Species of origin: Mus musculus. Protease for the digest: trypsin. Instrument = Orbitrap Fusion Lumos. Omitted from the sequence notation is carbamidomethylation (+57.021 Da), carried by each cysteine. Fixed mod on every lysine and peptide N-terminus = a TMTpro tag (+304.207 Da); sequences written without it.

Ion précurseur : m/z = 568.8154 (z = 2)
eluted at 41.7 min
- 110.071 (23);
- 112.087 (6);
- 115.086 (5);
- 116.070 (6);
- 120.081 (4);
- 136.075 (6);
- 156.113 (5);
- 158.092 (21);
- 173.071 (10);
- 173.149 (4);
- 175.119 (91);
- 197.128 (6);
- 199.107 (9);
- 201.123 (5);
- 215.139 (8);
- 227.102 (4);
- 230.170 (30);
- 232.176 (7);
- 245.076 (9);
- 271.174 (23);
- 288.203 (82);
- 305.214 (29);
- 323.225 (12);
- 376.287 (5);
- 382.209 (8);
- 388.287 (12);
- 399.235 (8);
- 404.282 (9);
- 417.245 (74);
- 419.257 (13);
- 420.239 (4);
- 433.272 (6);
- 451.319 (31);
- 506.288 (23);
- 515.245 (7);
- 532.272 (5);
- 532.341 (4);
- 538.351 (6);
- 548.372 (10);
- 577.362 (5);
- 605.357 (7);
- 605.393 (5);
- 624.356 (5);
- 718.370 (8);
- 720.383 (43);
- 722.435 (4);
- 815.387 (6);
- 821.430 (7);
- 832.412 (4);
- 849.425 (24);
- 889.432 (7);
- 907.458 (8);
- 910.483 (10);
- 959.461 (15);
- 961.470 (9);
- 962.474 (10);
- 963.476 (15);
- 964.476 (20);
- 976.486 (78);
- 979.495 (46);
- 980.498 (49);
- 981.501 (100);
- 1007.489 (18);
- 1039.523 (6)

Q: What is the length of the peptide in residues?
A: A total of 7 residues.

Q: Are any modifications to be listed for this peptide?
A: No, none.

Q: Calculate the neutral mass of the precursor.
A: 1135.616 Da, obtained as 2 × (m/z − 1.00728).

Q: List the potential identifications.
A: NSVDELR
Confidence: 99%
Competing matches: none

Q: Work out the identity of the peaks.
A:
- 112.087: imm. R-NH3
- 158.092: y1-NH3
- 175.119: y1
- 271.174: y2-NH3
- 288.203: y2
- 305.214: intact tag
- 399.235: y3-H2O
- 417.245: y3
- 419.257: b1
- 506.288: b2
- 515.245: y4-NH3
- 532.272: y4
- 577.362: a3
- 605.357: b3
- 718.370: y6
- 720.383: b4
- 821.430: a5
- 849.425: b5

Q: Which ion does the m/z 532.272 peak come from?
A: The ion y4 accounts for m/z 532.272: the last 4 residues (DELR), charge 1+.

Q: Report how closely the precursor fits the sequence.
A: m/z calculated: 568.8152. Resulting error: +0.4 ppm.

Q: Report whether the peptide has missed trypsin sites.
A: No, none.

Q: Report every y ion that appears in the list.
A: y1, y2, y3, y4 and y6.